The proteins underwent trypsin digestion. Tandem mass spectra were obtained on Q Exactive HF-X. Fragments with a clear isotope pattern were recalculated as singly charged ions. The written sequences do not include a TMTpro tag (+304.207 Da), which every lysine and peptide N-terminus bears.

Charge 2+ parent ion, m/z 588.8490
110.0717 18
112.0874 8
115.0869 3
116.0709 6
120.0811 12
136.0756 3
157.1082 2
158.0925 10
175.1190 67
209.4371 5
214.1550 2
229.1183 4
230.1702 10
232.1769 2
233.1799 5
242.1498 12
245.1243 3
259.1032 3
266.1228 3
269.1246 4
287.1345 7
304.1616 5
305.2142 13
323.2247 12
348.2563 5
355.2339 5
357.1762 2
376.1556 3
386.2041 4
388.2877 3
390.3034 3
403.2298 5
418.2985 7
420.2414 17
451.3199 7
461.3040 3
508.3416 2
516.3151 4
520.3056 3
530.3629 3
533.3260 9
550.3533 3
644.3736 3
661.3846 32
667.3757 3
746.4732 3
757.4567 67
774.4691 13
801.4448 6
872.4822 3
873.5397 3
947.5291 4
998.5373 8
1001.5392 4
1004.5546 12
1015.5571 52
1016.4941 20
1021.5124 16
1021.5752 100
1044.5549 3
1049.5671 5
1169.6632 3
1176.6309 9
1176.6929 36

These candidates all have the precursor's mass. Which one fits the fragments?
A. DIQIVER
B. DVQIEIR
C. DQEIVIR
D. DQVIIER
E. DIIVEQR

Candidate A.

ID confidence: almost certain, 99%
Annotation:
175.1190 y(1) +R
304.1616 y(2) +E
403.2298 y(3) +V
516.3151 y(4) +I
644.3736 y(5) +Q
757.4567 y(6) +I
420.2414 b(1) +D
533.3260 b(2) +I
661.3846 b(3) +Q
774.4691 b(4) +I
873.5397 b(5) +V
157.1082 y(1)-H2O
158.0925 y(1)-NH3
287.1345 y(2)-NH3
386.2041 y(3)-NH3
746.4732 a(4)
1176.6929 p
355.2339 internal IQI
112.0874 imm R-NH3
305.2142 intact tag